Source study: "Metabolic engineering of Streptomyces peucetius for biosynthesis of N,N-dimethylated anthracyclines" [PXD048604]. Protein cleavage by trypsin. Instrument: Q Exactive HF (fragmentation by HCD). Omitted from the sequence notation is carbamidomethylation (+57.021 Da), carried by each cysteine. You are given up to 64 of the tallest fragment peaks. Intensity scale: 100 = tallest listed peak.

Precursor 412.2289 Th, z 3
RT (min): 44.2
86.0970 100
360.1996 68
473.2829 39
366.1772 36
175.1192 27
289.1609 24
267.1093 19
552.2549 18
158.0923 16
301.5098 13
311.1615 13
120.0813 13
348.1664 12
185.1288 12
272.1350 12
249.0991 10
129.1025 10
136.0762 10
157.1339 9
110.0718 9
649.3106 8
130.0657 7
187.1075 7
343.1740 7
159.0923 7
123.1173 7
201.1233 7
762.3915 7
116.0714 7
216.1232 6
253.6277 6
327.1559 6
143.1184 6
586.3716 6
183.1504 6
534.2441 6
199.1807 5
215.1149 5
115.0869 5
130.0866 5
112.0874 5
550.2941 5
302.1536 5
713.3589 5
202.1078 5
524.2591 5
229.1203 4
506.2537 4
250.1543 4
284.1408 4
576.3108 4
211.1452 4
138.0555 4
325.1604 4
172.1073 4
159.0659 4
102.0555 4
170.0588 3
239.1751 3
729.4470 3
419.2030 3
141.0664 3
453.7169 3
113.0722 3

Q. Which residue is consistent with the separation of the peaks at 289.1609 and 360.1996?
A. Observed difference: 71.0387. Matching residue: alanine (A). Residue mass: 71.0371.

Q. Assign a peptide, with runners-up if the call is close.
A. EHVWPLIAGGR
Certainty: 0.99

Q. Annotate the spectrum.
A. 175.1192: y1 | 289.1609: y3 | 360.1996: y4 | 473.2829: y5 | 586.3716: y6 | 267.1093: b2 | 366.1772: b3 | 552.2549: b4 | 649.3106: b5 | 325.1604: b5^2+ | 762.3915: b6 | 158.0923: y1-NH3 | 215.1149: y2-NH3 | 272.1350: y3-NH3 | 343.1740: y4-NH3 | 249.0991: b2-H2O | 348.1664: b3-H2O | 534.2441: b4-H2O | 102.0555: a1 | 524.2591: a4 | 157.1339: int IA-CO | 183.1504: int PL-CO | 185.1288: int IA | 211.1452: int PL | 284.1408: int WP | 86.0970: L/I immonium | 110.0718: H immonium | 112.0874: R-NH3 immonium | 159.0923: W immonium

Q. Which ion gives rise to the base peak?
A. Peak m/z 86.0970 -> L/I immonium: the immonium ion of leucine or isoleucine.

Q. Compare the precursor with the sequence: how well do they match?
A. Compared with the calculated m/z (412.2279), the error amounts to +2.5 ppm.